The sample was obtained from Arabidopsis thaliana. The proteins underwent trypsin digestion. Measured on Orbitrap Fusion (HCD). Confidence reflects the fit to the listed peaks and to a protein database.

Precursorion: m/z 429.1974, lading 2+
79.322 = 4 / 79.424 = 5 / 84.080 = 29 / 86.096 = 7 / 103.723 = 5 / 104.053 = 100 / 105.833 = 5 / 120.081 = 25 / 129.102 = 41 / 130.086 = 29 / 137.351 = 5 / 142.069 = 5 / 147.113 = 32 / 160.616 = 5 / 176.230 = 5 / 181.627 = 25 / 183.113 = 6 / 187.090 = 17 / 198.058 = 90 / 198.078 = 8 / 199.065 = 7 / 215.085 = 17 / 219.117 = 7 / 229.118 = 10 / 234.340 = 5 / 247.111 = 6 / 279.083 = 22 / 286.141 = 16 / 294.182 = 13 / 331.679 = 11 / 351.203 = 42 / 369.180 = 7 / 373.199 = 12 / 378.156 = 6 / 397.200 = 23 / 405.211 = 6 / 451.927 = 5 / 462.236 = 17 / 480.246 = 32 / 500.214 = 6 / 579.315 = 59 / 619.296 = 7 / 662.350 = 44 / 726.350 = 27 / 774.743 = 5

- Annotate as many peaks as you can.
  147.113 (y1 +K) | 294.182 (y2 +F) | 351.203 (y3 +G) | 480.246 (y4 +E) | 579.315 (y5 +V) | 726.350 (y6 +M[Oxidation]) | 279.083 (b2 +MM[Oxidation]) | 378.156 (b3 +V) | 129.102 (y1-18) | 130.086 (y1-17) | 462.236 (y4-18) | 662.350 (y6-64) | 215.085 (b2-64) | 500.214 (b5-64) | 397.200 (precursor-64^2) | 219.117 (internal M[Oxidation]V-28) | 229.118 (internal VE) | 247.111 (internal M[Oxidation]V) | 286.141 (internal VEG) | 84.080 (imm(K-17)) | 104.053 (imm(M)) | 120.081 (imm(F))

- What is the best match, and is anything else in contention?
    MM[Oxidation]VEGFK, probability 90%
  M[Oxidation]MVEGFK, probability 10%
Same sequence; the site is what is uncertain.

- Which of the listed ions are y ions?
  y1, y2, y3, y4, y5 and y6.

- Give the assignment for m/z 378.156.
  You are looking at b3 at m/z 378.156, which corresponds to the first 3 residues (MMV), charge 1+.